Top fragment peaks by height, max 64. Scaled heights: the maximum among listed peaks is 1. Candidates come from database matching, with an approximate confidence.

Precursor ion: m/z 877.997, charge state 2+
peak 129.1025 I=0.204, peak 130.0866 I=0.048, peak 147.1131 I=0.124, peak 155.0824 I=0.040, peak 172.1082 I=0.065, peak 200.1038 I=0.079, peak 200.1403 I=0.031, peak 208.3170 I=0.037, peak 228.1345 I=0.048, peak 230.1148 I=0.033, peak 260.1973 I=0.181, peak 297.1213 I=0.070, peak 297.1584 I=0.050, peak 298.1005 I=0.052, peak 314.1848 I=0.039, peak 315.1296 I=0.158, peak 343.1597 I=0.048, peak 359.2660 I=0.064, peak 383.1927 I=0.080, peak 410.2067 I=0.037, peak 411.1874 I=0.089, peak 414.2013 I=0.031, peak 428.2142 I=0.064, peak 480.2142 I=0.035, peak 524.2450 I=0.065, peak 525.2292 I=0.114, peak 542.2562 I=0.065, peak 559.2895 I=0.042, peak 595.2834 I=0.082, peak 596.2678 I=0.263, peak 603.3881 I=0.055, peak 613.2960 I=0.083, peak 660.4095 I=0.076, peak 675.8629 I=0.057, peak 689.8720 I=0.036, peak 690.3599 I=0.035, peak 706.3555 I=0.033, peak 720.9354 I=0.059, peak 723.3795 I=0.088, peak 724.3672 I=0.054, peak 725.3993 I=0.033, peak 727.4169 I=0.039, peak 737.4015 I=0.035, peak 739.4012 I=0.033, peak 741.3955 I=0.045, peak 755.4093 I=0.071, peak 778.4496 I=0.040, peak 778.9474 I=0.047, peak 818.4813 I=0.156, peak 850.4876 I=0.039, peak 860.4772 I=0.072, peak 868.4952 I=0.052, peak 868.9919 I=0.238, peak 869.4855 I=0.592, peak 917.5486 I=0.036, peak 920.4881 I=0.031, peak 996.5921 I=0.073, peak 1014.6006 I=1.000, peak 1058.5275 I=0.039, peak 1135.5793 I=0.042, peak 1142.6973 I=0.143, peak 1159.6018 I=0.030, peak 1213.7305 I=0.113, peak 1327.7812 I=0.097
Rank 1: QADLNAKPVGTGPFVLK
Estimated probability: 99%
Modifications: none
Calculated monoisotopic mass: 1753.9727 Da
Matched intensity: 86%
Bond coverage: 13 of 16
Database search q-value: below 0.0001
Stretches of unproven order: Q1-A2, G10-T11, P13-F14
Peak annotations: y_1-H2O+ 129.1025 | y_1-NH3+ 130.0866 | y_1+ 147.1131 | internal GP 155.0824 | a_2+ 172.1082 | b_2+ 200.1038 | internal AK 200.1403 | internal LN 228.1345 | y_2+ 260.1973 | b_3-H2O+ 297.1213 | b_3-NH3+ 298.1005 | internal NAK 314.1848 | b_3+ 315.1296 | internal DLN 343.1597 | y_3+ 359.2660 | b_4-H2O+ 410.2067 | b_4-NH3+ 411.1874 | internal ADLN 414.2013 | b_4+ 428.2142 | b_5-H2O+ 524.2450 | b_5-NH3+ 525.2292 | b_5+ 542.2562 | b_6-H2O+ 595.2834 | b_6-NH3+ 596.2678 | y_5+ 603.3881 | b_6+ 613.2960 | y_6+ 660.4095 | b_14-NH3++ 690.3599 | y_14++ 720.9354 | b_7-H2O+ 723.3795 | b_7-NH3+ 724.3672 | b_15-H2O++ 739.4012 | b_7+ 741.3955 | y_15++ 778.4496 | y_15++ iso1 778.9474 | y_8+ 818.4813 | precursor-H2O++ 868.9919 | precursor-NH3++ 869.4855 | y_9+ 917.5486 | b_9-NH3+ 920.4881 | y_10-H2O+ 996.5921 | y_10+ 1014.6006 | b_12-NH3+ 1135.5793 | y_11+ 1142.6973 | y_12+ 1213.7305 | y_13+ 1327.7812

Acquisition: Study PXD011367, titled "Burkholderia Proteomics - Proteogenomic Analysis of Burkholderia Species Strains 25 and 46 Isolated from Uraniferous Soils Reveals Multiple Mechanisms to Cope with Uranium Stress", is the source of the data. Source species: Burkholderia sp. H5.7(2011). The sample: strain: SRS-46; genome: SAMN08567954; material: cells; treatment: untreated (no uranium); dose: 0 µM uranium; time: 1 day; medium: 4 M medium with 0.04% yeast extract. Protein cleavage by trypsin. Note that the instrument was Q Exactive.